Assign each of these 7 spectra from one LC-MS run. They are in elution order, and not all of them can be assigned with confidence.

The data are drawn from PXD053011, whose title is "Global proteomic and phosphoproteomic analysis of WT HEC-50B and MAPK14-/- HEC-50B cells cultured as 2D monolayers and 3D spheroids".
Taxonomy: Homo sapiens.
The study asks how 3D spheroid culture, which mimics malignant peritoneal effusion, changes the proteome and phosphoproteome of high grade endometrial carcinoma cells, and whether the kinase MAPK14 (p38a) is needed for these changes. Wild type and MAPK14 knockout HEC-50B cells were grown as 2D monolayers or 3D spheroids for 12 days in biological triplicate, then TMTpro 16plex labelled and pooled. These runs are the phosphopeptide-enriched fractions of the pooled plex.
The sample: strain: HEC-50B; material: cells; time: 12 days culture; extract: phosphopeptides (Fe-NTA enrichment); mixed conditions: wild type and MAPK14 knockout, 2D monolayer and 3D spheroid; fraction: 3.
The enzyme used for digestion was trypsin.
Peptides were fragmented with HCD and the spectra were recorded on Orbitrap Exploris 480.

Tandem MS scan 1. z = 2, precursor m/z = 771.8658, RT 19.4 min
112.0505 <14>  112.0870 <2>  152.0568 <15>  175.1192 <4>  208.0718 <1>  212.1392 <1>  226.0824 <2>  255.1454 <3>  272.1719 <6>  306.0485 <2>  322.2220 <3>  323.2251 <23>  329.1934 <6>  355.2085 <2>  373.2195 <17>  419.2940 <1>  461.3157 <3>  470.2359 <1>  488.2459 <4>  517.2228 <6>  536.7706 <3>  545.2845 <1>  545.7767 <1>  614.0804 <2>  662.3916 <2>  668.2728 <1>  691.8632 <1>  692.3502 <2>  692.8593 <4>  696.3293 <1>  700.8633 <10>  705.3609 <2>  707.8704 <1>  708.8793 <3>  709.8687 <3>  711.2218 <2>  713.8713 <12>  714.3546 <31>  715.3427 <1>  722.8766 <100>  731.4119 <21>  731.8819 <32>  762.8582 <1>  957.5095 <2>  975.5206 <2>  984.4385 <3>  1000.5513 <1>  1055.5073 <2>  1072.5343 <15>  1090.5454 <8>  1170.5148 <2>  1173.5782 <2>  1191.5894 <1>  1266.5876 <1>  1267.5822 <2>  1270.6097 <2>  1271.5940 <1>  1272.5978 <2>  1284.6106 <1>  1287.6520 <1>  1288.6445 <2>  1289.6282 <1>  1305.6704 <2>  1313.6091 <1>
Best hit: (+304.21)-RGSGS(+79.97)PEDTPR
Confidence: very strong, 99%
Calculated mass: 1541.7160 Da
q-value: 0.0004
From protein: Dedicator of cytokinesis protein 6 (DOCK6, Q96HP0)
Organism: Homo sapiens
Neutral mass: 1541.717 Da
Order not shown by the fragments: G2-G4, S5-E7
Ions assigned:
112.0505 <14> [?]  112.0870 <2> [immonium R-NH3]  152.0568 <15> [?]  175.1192 <4> [y1]  208.0718 <1> [?]  212.1392 <1> [?]  226.0824 <2> [?]  255.1454 <3> [y2-NH3]  272.1719 <6> [y2]  306.0485 <2> [?]  322.2220 <3> [?]  323.2251 <23> [?]  329.1934 <6> [?]  355.2085 <2> [y3-H2O]  373.2195 <17> [y3]  419.2940 <1> [?]  461.3157 <3> [b1]  470.2359 <1> [y4-H2O]  488.2459 <4> [y4]  517.2228 <6> [?]  536.7706 <3> [b8-H3PO4++]  545.2845 <1> [?]  545.7767 <1> [?]  614.0804 <2> [?]  662.3916 <2> [b4]  668.2728 <1> [?]  691.8632 <1> [?]  692.3502 <2> [?]  692.8593 <4> [?]  696.3293 <1> [y6-H2O]  700.8633 <10> [?]  705.3609 <2> [?]  707.8704 <1> [?]  708.8793 <3> [?]  709.8687 <3> [?]  711.2218 <2> [?]  713.8713 <12> [?]  714.3546 <31> [?]  715.3427 <1> [?]  722.8766 <100> [precursor-H3PO4++]  731.4119 <21> [b5-H3PO4]  731.8819 <32> [?]  762.8582 <1> [precursor-H2O++]  957.5095 <2> [b7-H3PO4]  975.5206 <2> [?]  984.4385 <3> [y10-H3PO4]  1000.5513 <1> [?]  1055.5073 <2> [?]  1072.5343 <15> [b8-H3PO4]  1090.5454 <8> [?]  1170.5148 <2> [b8]  1173.5782 <2> [b9-H3PO4]  1191.5894 <1> [?]  1266.5876 <1> [?]  1267.5822 <2> [?]  1270.6097 <2> [?]  1271.5940 <1> [?]  1272.5978 <2> [?]  1284.6106 <1> [?]  1287.6520 <1> [?]  1288.6445 <2> [?]  1289.6282 <1> [?]  1305.6704 <2> [?]  1313.6091 <1> [?]

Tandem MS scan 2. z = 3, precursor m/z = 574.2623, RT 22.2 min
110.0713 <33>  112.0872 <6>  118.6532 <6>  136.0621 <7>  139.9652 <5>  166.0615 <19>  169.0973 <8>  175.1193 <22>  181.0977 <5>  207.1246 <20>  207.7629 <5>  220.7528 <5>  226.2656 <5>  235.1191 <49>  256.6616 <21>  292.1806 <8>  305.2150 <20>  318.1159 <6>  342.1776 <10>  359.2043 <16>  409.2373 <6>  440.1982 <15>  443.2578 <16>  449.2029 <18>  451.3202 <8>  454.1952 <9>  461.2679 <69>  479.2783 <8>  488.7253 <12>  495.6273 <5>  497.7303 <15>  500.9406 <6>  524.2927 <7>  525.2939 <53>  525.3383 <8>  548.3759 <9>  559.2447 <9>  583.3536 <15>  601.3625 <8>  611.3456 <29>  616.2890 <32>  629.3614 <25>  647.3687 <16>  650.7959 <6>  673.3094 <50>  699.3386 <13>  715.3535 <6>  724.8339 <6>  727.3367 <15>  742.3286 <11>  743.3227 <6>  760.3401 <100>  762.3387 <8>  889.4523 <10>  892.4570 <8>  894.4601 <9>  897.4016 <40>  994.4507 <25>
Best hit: (+304.21)-SS(+79.97)PAPHSGPC(+57.02)PSR
Confidence: moderate, 70%
Could also be: (+304.21)-S(+79.97)SPAPHSGPC(+57.02)PSR (very weak, 20%)
The site of the modification is ambiguous.
From protein: Proline-rich protein 5 (PRR5, P85299)
Organism: Homo sapiens
Neutral mass: 1719.765 Da
Ions assigned (first sequence):
110.0713 <33> [immonium H]  112.0872 <6> [immonium R-NH3]  118.6532 <6> [?]  136.0621 <7> [?]  139.9652 <5> [?]  166.0615 <19> [?]  169.0973 <8> [int. PA]  175.1193 <22> [y1]  181.0977 <5> [?]  207.1246 <20> [int. PH-CO]  207.7629 <5> [?]  220.7528 <5> [?]  226.2656 <5> [?]  235.1191 <49> [int. PH]  256.6616 <21> [?]  292.1806 <8> [?]  305.2150 <20> [cleaved tag]  318.1159 <6> [?]  342.1776 <10> [y3-NH3]  359.2043 <16> [y3]  409.2373 <6> [?]  440.1982 <15> [y8-H2O++]  443.2578 <16> [?]  449.2029 <18> [y8++]  451.3202 <8> [?]  454.1952 <9> [?]  461.2679 <69> [b2-H3PO4]  479.2783 <8> [?]  488.7253 <12> [y9-H2O++]  495.6273 <5> [?]  497.7303 <15> [y9++]  500.9406 <6> [?]  524.2927 <7> [?]  525.2939 <53> [?]  525.3383 <8> [?]  548.3759 <9> [?]  559.2447 <9> [b2]  583.3536 <15> [?]  601.3625 <8> [?]  611.3456 <29> [?]  616.2890 <32> [y5]  629.3614 <25> [b4-H3PO4]  647.3687 <16> [?]  650.7959 <6> [?]  673.3094 <50> [y6]  699.3386 <13> [a4]  715.3535 <6> [?]  724.8339 <6> [?]  727.3367 <15> [b4]  742.3286 <11> [y7-H2O]  743.3227 <6> [?]  760.3401 <100> [y7]  762.3387 <8> [?]  889.4523 <10> [?]  892.4570 <8> [?]  894.4601 <9> [?]  897.4016 <40> [y8]  994.4507 <25> [y9]

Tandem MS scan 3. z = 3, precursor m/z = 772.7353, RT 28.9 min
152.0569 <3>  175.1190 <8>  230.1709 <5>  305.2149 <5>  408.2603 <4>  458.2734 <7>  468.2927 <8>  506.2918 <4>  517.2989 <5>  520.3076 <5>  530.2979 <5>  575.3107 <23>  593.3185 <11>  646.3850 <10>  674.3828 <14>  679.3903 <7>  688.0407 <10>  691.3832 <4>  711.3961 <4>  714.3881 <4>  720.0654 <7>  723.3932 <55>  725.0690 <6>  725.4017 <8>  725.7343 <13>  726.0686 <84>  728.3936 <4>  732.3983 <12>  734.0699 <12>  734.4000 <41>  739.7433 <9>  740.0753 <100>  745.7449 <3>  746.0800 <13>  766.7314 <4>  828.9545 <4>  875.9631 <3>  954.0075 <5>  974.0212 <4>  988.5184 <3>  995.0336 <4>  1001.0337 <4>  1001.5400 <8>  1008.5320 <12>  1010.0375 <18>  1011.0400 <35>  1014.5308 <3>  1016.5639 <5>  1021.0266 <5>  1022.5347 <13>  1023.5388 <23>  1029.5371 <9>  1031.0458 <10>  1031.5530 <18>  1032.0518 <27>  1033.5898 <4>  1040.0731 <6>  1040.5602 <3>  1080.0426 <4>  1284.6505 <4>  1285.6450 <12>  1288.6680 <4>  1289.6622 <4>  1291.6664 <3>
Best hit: (+304.21)-GGTPAGSARGS(+79.97)PTRPNPPVR
Confidence: strong, 85%
Calculated mass: 2315.1820 Da
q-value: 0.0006
From protein: Dihydropyrimidinase-related protein 3 (DPYSL3, Q14195)
Organism: Homo sapiens
Neutral mass: 2315.184 Da
Order not shown by the fragments: G1-T3, P4-R9, G10-S11, P12-R14, P15-N16, P17-V19
Ions assigned:
152.0569 <3> [?]  175.1190 <8> [y1]  230.1709 <5> [?]  305.2149 <5> [cleaved tag]  408.2603 <4> [?]  458.2734 <7> [?]  468.2927 <8> [y4]  506.2918 <4> [?]  517.2989 <5> [y9++]  520.3076 <5> [b3]  530.2979 <5> [b9++]  575.3107 <23> [?]  593.3185 <11> [b11-H3PO4++]  646.3850 <10> [?]  674.3828 <14> [?]  679.3903 <7> [y6]  688.0407 <10> [?]  691.3832 <4> [?]  711.3961 <4> [?]  714.3881 <4> [?]  720.0654 <7> [?]  723.3932 <55> [?]  725.0690 <6> [?]  725.4017 <8> [?]  725.7343 <13> [?]  726.0686 <84> [?]  728.3936 <4> [?]  732.3983 <12> [?]  734.0699 <12> [?]  734.4000 <41> [?]  739.7433 <9> [?]  740.0753 <100> [precursor-H3PO4+++]  745.7449 <3> [?]  746.0800 <13> [?]  766.7314 <4> [precursor-H2O+++]  828.9545 <4> [?]  875.9631 <3> [b16-H3PO4++]  954.0075 <5> [?]  974.0212 <4> [?]  988.5184 <3> [?]  995.0336 <4> [?]  1001.0337 <4> [?]  1001.5400 <8> [?]  1008.5320 <12> [?]  1010.0375 <18> [?]  1011.0400 <35> [?]  1014.5308 <3> [?]  1016.5639 <5> [y9-NH3]  1021.0266 <5> [?]  1022.5347 <13> [?]  1023.5388 <23> [?]  1029.5371 <9> [?]  1031.0458 <10> [?]  1031.5530 <18> [?]  1032.0518 <27> [?]  1033.5898 <4> [y9]  1040.0731 <6> [?]  1040.5602 <3> [?]  1080.0426 <4> [?]  1284.6505 <4> [?]  1285.6450 <12> [?]  1288.6680 <4> [?]  1289.6622 <4> [?]  1291.6664 <3> [?]

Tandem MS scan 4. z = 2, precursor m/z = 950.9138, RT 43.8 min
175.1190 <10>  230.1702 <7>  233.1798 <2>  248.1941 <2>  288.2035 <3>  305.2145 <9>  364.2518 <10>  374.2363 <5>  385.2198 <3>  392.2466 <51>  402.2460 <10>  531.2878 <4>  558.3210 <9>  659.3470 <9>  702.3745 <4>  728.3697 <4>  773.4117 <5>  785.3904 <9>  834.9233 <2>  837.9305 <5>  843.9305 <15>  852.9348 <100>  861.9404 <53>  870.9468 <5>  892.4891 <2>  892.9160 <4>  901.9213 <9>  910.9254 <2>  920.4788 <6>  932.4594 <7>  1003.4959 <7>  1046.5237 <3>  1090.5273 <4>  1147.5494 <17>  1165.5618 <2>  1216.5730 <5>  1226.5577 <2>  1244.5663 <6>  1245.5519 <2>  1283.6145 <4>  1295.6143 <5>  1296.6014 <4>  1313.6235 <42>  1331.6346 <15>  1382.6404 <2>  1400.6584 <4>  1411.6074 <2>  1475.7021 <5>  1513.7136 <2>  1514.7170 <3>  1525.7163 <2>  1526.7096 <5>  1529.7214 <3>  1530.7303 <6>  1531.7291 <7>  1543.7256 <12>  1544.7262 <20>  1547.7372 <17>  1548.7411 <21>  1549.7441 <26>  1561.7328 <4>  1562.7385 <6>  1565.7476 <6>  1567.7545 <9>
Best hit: (+304.21)-S(+79.97)PSGSAFGS(+79.97)QENLR
Confidence: moderate, 70%
Could also be: (+304.21)-SPS(+79.97)GSAFGS(+79.97)QENLR (very weak, 25%)
The site of the modification is ambiguous.
From protein: Dedicator of cytokinesis protein 7 (DOCK7, Q96N67)
Organism: Homo sapiens
Neutral mass: 1899.813 Da
Ions assigned (first sequence):
175.1190 <10> [y1]  230.1702 <7> [?]  233.1798 <2> [?]  248.1941 <2> [?]  288.2035 <3> [y2]  305.2145 <9> [cleaved tag]  364.2518 <10> [?]  374.2363 <5> [?]  385.2198 <3> [y3-NH3]  392.2466 <51> [?]  402.2460 <10> [y3]  531.2878 <4> [y4]  558.3210 <9> [b3-H3PO4]  659.3470 <9> [y5]  702.3745 <4> [b5-H3PO4]  728.3697 <4> [y6-H3PO4]  773.4117 <5> [b6-H3PO4]  785.3904 <9> [y7-H3PO4]  834.9233 <2> [?]  837.9305 <5> [?]  843.9305 <15> [?]  852.9348 <100> [?]  861.9404 <53> [?]  870.9468 <5> [?]  892.4891 <2> [?]  892.9160 <4> [?]  901.9213 <9> [precursor-H3PO4++]  910.9254 <2> [?]  920.4788 <6> [b7-H3PO4]  932.4594 <7> [y8-H3PO4]  1003.4959 <7> [y9-H3PO4]  1046.5237 <3> [?]  1090.5273 <4> [y10-H3PO4]  1147.5494 <17> [y11-H3PO4]  1165.5618 <2> [?]  1216.5730 <5> [?]  1226.5577 <2> [?]  1244.5663 <6> [?]  1245.5519 <2> [?]  1283.6145 <4> [?]  1295.6143 <5> [?]  1296.6014 <4> [?]  1313.6235 <42> [?]  1331.6346 <15> [y13-H3PO4]  1382.6404 <2> [?]  1400.6584 <4> [?]  1411.6074 <2> [y13-H2O]  1475.7021 <5> [?]  1513.7136 <2> [?]  1514.7170 <3> [?]  1525.7163 <2> [?]  1526.7096 <5> [?]  1529.7214 <3> [?]  1530.7303 <6> [?]  1531.7291 <7> [?]  1543.7256 <12> [?]  1544.7262 <20> [?]  1547.7372 <17> [?]  1548.7411 <21> [?]  1549.7441 <26> [?]  1561.7328 <4> [?]  1562.7385 <6> [?]  1565.7476 <6> [?]  1567.7545 <9> [?]

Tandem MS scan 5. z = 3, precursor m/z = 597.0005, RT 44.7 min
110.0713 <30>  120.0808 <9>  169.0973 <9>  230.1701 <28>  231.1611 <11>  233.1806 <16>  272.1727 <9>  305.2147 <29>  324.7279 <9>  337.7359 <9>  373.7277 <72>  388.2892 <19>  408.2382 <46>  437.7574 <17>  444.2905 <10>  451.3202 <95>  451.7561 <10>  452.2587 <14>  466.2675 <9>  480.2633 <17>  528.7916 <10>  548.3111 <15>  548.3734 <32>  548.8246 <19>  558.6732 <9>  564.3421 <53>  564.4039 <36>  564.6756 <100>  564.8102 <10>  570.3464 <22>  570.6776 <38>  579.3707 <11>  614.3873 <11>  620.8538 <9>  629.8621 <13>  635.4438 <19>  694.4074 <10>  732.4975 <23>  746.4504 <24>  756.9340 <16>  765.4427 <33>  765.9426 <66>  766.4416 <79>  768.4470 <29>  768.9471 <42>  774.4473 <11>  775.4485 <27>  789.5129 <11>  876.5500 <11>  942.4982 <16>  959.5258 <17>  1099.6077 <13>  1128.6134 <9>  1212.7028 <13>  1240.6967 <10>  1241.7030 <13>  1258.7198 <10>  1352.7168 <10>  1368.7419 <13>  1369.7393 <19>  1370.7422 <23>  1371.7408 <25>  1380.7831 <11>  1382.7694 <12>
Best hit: (+304.21)-RLGDS(+79.97)SGPALK(+304.21)
Confidence: very strong, 99%
Calculated mass: 1787.9792 Da
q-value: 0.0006
From protein: Septin-9 (SEPTIN9, Q9UHD8)
Organism: Homo sapiens
Neutral mass: 1787.980 Da
Order not shown by the fragments: L2-D4
Ions assigned:
110.0713 <30> [?]  120.0808 <9> [?]  169.0973 <9> [?]  230.1701 <28> [?]  231.1611 <11> [b1++]  233.1806 <16> [?]  272.1727 <9> [?]  305.2147 <29> [cleaved tag]  324.7279 <9> [?]  337.7359 <9> [?]  373.7277 <72> [b4++]  388.2892 <19> [?]  408.2382 <46> [b5-H3PO4++]  437.7574 <17> [?]  444.2905 <10> [?]  451.3202 <95> [y1]  451.7561 <10> [b6-H3PO4++]  452.2587 <14> [?]  466.2675 <9> [?]  480.2633 <17> [b7-H3PO4++]  528.7916 <10> [b8-H3PO4++]  548.3111 <15> [?]  548.3734 <32> [?]  548.8246 <19> [?]  558.6732 <9> [?]  564.3421 <53> [precursor-H3PO4+++]  564.4039 <36> [y2]  564.6756 <100> [precursor-H3PO4+++ M+1]  564.8102 <10> [?]  570.3464 <22> [?]  570.6776 <38> [?]  579.3707 <11> [?]  614.3873 <11> [b3-NH3]  620.8538 <9> [b10-H3PO4++]  629.8621 <13> [?]  635.4438 <19> [y3]  694.4074 <10> [?]  732.4975 <23> [y4]  746.4504 <24> [b4]  756.9340 <16> [?]  765.4427 <33> [?]  765.9426 <66> [?]  766.4416 <79> [?]  768.4470 <29> [?]  768.9471 <42> [?]  774.4473 <11> [?]  775.4485 <27> [?]  789.5129 <11> [y5]  876.5500 <11> [y6]  942.4982 <16> [?]  959.5258 <17> [b7-H3PO4]  1099.6077 <13> [?]  1128.6134 <9> [?]  1212.7028 <13> [?]  1240.6967 <10> [b10-H3PO4]  1241.7030 <13> [b10-H3PO4 M+1]  1258.7198 <10> [?]  1352.7168 <10> [?]  1368.7419 <13> [?]  1369.7393 <19> [?]  1370.7422 <23> [?]  1371.7408 <25> [?]  1380.7831 <11> [?]  1382.7694 <12> [?]

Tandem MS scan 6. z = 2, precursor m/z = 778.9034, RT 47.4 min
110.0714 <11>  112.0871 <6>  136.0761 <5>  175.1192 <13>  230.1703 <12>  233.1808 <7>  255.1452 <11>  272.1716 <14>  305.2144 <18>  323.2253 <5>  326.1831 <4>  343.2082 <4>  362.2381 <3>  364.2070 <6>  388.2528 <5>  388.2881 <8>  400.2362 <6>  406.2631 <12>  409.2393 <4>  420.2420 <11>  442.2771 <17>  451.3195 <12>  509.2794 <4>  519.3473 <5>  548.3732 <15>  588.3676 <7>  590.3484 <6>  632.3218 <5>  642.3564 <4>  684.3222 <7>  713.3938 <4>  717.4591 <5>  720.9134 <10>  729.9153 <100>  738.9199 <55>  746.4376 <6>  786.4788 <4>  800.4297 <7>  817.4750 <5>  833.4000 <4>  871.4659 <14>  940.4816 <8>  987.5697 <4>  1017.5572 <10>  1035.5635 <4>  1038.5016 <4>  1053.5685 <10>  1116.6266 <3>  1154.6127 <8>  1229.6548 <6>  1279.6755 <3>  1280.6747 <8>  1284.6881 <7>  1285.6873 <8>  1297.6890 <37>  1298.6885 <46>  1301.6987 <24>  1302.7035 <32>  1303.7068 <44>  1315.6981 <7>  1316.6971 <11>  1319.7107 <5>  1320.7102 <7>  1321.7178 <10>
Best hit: (+304.21)-TLS(+79.97)ASAAEVAPR
Confidence: very strong, 99%
Calculated mass: 1555.7932 Da
From protein: Tyrosine-protein phosphatase non-receptor type 21 (PTPN21, Q16825)
Organism: Homo sapiens
Neutral mass: 1555.792 Da
Order not shown by the fragments: A7-E8
Ions assigned:
110.0714 <11> [?]  112.0871 <6> [immonium R-NH3]  136.0761 <5> [?]  175.1192 <13> [y1]  230.1703 <12> [?]  233.1808 <7> [?]  255.1452 <11> [y2-NH3]  272.1716 <14> [y2]  305.2144 <18> [cleaved tag]  323.2253 <5> [?]  326.1831 <4> [y3-NH3]  343.2082 <4> [y3]  362.2381 <3> [?]  364.2070 <6> [?]  388.2528 <5> [?]  388.2881 <8> [?]  400.2362 <6> [?]  406.2631 <12> [b1]  409.2393 <4> [?]  420.2420 <11> [?]  442.2771 <17> [y4]  451.3195 <12> [?]  509.2794 <4> [?]  519.3473 <5> [b2]  548.3732 <15> [?]  588.3676 <7> [b3-H3PO4]  590.3484 <6> [?]  632.3218 <5> [?]  642.3564 <4> [y6]  684.3222 <7> [?]  713.3938 <4> [y7]  717.4591 <5> [?]  720.9134 <10> [?]  729.9153 <100> [precursor-H3PO4++]  738.9199 <55> [?]  746.4376 <6> [b5-H3PO4]  786.4788 <4> [?]  800.4297 <7> [y8]  817.4750 <5> [b6-H3PO4]  833.4000 <4> [?]  871.4659 <14> [y9]  940.4816 <8> [y10-H3PO4]  987.5697 <4> [?]  1017.5572 <10> [b8-H3PO4]  1035.5635 <4> [?]  1038.5016 <4> [?]  1053.5685 <10> [y11-H3PO4]  1116.6266 <3> [b9-H3PO4]  1154.6127 <8> [?]  1229.6548 <6> [?]  1279.6755 <3> [?]  1280.6747 <8> [?]  1284.6881 <7> [?]  1285.6873 <8> [?]  1297.6890 <37> [?]  1298.6885 <46> [?]  1301.6987 <24> [?]  1302.7035 <32> [?]  1303.7068 <44> [?]  1315.6981 <7> [?]  1316.6971 <11> [?]  1319.7107 <5> [?]  1320.7102 <7> [?]  1321.7178 <10> [?]

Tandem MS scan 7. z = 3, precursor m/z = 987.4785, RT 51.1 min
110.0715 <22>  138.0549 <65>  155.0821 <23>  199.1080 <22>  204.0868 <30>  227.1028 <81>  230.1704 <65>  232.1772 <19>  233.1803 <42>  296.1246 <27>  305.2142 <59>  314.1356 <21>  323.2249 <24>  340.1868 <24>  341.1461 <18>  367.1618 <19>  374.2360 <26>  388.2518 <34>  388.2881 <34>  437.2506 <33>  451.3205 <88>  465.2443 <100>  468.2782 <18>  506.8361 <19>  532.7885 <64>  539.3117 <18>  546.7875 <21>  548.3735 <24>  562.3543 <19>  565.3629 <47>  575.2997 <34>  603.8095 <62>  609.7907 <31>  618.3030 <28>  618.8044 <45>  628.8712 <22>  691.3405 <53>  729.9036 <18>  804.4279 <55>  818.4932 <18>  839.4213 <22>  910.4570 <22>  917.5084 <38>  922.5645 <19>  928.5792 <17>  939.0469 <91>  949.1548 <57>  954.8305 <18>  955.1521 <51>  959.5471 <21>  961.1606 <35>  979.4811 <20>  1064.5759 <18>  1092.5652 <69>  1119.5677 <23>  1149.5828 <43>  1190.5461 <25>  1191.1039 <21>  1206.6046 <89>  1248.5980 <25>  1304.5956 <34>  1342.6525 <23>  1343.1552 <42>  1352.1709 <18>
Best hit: (+304.21)-C(+57.02)PEILSDESS(+79.97)SDEDEK(+304.21)K(+304.21)
Confidence: weak, 50%
Could also be: (+304.21)-C(+57.02)PEILSDES(+79.97)SSDEDEK(+304.21)K(+304.21) (very weak, 30%); (+304.21)-C(+57.02)PEILSDESSS(+79.97)DEDEK(+304.21)K(+304.21) (very weak, 15%)
The site of the modification is ambiguous.
From protein: Protein DEK (DEK, P35659)
Organism: Homo sapiens
Neutral mass: 2959.414 Da
Ions assigned (first sequence):
110.0715 <22> [?]  138.0549 <65> [?]  155.0821 <23> [?]  199.1080 <22> [?]  204.0868 <30> [?]  227.1028 <81> [?]  230.1704 <65> [?]  232.1772 <19> [?]  233.1803 <42> [?]  296.1246 <27> [?]  305.2142 <59> [cleaved tag]  314.1356 <21> [?]  323.2249 <24> [?]  340.1868 <24> [int. PEI]  341.1461 <18> [?]  367.1618 <19> [?]  374.2360 <26> [?]  388.2518 <34> [?]  388.2881 <34> [?]  437.2506 <33> [a1]  451.3205 <88> [y1]  465.2443 <100> [b1]  468.2782 <18> [?]  506.8361 <19> [y3++]  532.7885 <64> [?]  539.3117 <18> [?]  546.7875 <21> [?]  548.3735 <24> [?]  562.3543 <19> [?]  565.3629 <47> [?]  575.2997 <34> [?]  603.8095 <62> [?]  609.7907 <31> [?]  618.3030 <28> [?]  618.8044 <45> [?]  628.8712 <22> [y5++]  691.3405 <53> [b3]  729.9036 <18> [y7++]  804.4279 <55> [b4]  818.4932 <18> [?]  839.4213 <22> [?]  910.4570 <22> [?]  917.5084 <38> [b5]  922.5645 <19> [?]  928.5792 <17> [?]  939.0469 <91> [?]  949.1548 <57> [?]  954.8305 <18> [precursor-H3PO4+++]  955.1521 <51> [?]  959.5471 <21> [?]  961.1606 <35> [?]  979.4811 <20> [?]  1064.5759 <18> [?]  1092.5652 <69> [?]  1119.5677 <23> [b7]  1149.5828 <43> [?]  1190.5461 <25> [?]  1191.1039 <21> [?]  1206.6046 <89> [?]  1248.5980 <25> [?]  1304.5956 <34> [?]  1342.6525 <23> [?]  1343.1552 <42> [?]  1352.1709 <18> [?]